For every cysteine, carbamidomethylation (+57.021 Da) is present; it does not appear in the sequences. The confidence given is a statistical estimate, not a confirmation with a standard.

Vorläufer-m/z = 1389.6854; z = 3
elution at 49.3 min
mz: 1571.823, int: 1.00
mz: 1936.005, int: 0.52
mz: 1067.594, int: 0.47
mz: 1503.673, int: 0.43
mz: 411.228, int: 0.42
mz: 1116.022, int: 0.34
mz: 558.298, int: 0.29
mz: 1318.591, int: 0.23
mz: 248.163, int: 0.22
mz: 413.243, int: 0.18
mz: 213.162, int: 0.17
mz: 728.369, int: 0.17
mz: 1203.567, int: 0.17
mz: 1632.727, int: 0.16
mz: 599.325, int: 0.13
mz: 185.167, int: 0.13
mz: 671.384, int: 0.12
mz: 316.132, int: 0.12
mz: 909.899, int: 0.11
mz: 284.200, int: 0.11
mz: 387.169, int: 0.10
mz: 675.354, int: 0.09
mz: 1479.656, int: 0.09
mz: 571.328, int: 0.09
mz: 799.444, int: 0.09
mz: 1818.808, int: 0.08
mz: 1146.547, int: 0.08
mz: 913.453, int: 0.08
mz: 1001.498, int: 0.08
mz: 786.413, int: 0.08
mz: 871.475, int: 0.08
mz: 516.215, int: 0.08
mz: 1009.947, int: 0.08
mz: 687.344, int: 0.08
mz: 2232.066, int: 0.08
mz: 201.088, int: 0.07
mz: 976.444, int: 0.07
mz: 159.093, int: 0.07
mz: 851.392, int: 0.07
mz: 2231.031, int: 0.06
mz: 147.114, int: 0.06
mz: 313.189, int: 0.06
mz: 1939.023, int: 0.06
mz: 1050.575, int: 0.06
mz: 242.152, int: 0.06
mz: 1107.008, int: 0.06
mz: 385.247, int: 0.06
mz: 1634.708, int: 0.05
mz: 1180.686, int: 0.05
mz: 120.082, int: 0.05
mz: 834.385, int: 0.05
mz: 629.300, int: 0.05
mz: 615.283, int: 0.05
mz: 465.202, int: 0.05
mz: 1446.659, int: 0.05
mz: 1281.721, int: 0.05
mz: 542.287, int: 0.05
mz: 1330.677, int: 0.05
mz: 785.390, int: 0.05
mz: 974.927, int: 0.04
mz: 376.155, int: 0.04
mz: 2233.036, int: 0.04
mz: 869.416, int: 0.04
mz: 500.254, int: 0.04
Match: (carb)-KRFLGSGGFIGYAPNLSKLVAEWEGQDSDSDQLFYTK
Match probability: 0.85
Elemental formula: C189H280N48O59
Calculated monoisotopic mass: 4166.0385 Da
Protein match: Procollagen-lysine,2-oxoglutarate 5-dioxygenase 1 (PLOD1, Q02809)
Protein positions: 149-185
Protein's organism: Homo sapiens
Neutral mass: 4166.034 Da
Order not shown by the fragments: K1-K18, L19-V20, A21-E22, S28-D29, S30-D31
Peak assignments: 120.082 is F immonium; 147.114 is y1; 159.093 is W immonium; 248.163 is y2; 284.200 is int. LVA; 387.169 is int. AEW; 411.228 is y3; 413.243 is int. LVAE; 516.215 is int. AEWE; 558.298 is y4; 671.384 is y5; 799.444 is y6; 909.899 is y15++; 1001.498 is y8; 1009.947 is y17++; 1107.008 is y19-H2O++; 1116.022 is y19++; 1203.567 is y10; 1318.591 is y11; 1446.659 is y12; 1503.673 is y13; 1632.727 is y14; 1818.808 is y15; 2231.031 is y19

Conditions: Sampled organism(s): Homo sapiens. Fragmentation: HCD.